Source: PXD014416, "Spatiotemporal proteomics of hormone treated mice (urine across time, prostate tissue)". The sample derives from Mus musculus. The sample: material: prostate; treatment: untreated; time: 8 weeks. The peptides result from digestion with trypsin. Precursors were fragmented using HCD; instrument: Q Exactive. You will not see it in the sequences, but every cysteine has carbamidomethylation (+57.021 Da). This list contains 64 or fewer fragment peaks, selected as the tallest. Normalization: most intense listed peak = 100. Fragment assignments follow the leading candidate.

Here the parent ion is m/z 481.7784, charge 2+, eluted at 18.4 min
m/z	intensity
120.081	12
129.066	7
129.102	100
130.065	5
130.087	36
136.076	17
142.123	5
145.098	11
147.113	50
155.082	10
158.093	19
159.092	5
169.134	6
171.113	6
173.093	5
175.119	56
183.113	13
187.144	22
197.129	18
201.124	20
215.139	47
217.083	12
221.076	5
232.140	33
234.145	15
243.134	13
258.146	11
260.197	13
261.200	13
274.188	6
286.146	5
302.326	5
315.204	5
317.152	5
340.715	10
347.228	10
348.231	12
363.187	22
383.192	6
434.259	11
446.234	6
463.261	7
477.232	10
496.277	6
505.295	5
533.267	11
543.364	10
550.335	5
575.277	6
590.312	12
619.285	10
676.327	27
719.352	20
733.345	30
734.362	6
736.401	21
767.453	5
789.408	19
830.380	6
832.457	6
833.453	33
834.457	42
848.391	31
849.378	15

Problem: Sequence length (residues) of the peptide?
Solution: Residue count: 9.

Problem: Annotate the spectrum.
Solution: [(129.102, "y1-H2O"), (130.087, "y1-NH3"), (147.113, "y1"), (234.145, "y2"), (347.228, "y3"), (434.259, "y4"), (505.295, "y5"), (834.457, "y8")]

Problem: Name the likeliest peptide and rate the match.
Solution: KSEIASLSK, 90%